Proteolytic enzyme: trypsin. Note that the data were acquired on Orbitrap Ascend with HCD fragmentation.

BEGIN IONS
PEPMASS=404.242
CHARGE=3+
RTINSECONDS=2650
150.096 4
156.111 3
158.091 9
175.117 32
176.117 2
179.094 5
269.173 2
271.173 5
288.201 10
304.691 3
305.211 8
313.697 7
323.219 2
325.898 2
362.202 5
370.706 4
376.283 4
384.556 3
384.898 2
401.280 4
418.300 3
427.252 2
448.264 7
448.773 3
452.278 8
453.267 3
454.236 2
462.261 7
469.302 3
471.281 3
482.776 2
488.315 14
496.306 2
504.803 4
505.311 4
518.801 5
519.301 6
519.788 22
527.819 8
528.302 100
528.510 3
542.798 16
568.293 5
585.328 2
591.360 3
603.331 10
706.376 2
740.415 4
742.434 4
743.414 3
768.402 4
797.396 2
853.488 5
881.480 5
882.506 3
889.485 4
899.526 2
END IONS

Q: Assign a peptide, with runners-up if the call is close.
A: (+304.21)-FRDSILR - very high

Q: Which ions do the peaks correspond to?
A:
- 158.091: y1-NH3
- 175.117: y1
- 271.173: y2-NH3
- 288.201: y2
- 304.691: b2^2
- 305.211: tag ion
- 362.202: b3^2
- 401.280: y3
- 452.278: b1
- 453.267: b5-H2O^2
- 462.261: b5^2
- 471.281: y4-NH3
- 488.315: y4
- 518.801: b6^2
- 519.301: b6^2 iso1
- 585.328: y5-H2O
- 591.360: b2-NH3
- 603.331: y5
- 706.376: b3-NH3

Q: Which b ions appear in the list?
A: b1, b2, b3, b5 and b6.

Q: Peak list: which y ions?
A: y1, y2, y3, y4 and y5.

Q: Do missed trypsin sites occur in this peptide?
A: After R2; 1 in total.